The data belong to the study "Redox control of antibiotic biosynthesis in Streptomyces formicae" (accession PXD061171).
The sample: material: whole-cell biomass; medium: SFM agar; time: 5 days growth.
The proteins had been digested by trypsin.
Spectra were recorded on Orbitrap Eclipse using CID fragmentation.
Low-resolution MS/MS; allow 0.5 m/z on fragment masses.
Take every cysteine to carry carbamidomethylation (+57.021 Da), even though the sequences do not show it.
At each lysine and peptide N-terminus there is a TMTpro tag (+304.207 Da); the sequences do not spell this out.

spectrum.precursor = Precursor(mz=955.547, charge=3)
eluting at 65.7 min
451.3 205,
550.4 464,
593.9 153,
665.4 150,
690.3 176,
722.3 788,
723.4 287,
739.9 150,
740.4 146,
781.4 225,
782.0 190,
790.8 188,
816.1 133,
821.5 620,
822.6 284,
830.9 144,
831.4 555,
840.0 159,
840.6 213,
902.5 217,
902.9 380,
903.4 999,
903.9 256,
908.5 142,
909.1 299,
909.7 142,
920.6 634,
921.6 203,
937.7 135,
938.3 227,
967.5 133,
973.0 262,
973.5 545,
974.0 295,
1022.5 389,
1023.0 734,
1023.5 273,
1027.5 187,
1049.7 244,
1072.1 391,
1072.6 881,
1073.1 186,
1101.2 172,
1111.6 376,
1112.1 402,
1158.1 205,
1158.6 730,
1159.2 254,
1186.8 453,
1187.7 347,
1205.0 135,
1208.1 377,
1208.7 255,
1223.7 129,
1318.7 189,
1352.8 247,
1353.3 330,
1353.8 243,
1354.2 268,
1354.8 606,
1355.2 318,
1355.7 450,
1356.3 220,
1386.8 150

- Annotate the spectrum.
    451.3 y1
  550.4 y2
  665.4 y3
  722.3 y4
  821.5 y5
  920.6 y6
  1049.7 y7
  1186.8 y8
  593.9 y8++
  1386.8 y10
  816.1 y17+++
  967.5 b3
  690.3 b7++
  739.9 b8++
  790.8 b9++
  840.0 b10++
  908.5 b11++
  973.5 b12++
  1023.0 b13++
  1072.1 b14++
  1158.1 b16++
  1208.1 b17++
  781.4 b9-H2O++
  723.4 y4 isotope
  822.6 y5 isotope
  921.6 y6 isotope
  1187.7 y8 isotope

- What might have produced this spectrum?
  DKDVANQVTVHEVVGDVK [firm, 99%]

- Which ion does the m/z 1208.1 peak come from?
  m/z: 1208.1 | Ion: b17++ | Description: the first 17 residues (DKDVANQVTVHEVVGDV), charge 2+

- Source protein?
  Ribose-phosphate pyrophosphokinase (prs, A0A291QA31), residues 204 to 221.

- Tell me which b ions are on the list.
  b3, b7, b8, b9, b10, b11, b12, b13, b14, b16 and b17.

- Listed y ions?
  y1, y2, y3, y4, y5, y6, y7, y8, y10 and y17.